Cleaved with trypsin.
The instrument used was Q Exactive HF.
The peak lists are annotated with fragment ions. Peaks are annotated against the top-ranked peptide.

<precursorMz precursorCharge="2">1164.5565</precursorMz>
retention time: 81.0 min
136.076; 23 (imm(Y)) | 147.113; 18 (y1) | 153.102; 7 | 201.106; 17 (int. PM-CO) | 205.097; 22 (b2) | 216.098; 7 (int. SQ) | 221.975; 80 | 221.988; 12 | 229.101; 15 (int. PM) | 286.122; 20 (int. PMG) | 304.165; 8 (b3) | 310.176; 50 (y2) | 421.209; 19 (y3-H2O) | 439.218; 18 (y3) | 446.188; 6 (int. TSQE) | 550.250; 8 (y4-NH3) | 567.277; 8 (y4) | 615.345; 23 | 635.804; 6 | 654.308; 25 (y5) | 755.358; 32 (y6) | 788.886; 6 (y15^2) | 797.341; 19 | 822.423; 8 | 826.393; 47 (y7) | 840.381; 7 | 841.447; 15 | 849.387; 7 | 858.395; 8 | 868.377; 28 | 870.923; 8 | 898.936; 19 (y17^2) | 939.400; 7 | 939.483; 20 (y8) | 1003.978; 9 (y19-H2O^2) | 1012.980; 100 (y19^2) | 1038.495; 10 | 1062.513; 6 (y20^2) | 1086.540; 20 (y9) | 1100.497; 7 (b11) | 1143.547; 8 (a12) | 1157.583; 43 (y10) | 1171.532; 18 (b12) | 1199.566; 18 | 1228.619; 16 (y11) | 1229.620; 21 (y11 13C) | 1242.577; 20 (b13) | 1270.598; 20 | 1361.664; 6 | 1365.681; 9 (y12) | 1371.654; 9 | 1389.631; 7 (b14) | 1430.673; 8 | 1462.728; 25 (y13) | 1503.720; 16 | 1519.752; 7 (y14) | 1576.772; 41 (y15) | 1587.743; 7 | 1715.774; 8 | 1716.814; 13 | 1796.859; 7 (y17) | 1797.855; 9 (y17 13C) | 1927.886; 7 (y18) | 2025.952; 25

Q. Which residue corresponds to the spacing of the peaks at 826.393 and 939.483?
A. The spacing of 113.090 matches leucine or isoleucine (L/I), whose residue mass is 113.084.

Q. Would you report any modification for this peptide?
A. Nope.

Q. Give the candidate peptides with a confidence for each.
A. FGVPMGYGGPHAAFLATSQEYK
Confidence: 99%

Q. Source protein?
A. Glycine cleavage system P protein (KK1_004834, A0A151TYW0), residues 342 to 363; number of other genes with the same peptide: 1.

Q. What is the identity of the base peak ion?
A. Assignment for m/z 1012.980: y19^2, i.e. the last 19 residues (PMGYGGPHAAFLATSQEYK), charge 2+.

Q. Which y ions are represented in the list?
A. y1, y2, y3, y4, y5, y6, y7, y8, y9, y10, y11, y12, y13, y14, y15, y17, y18, y19 and y20.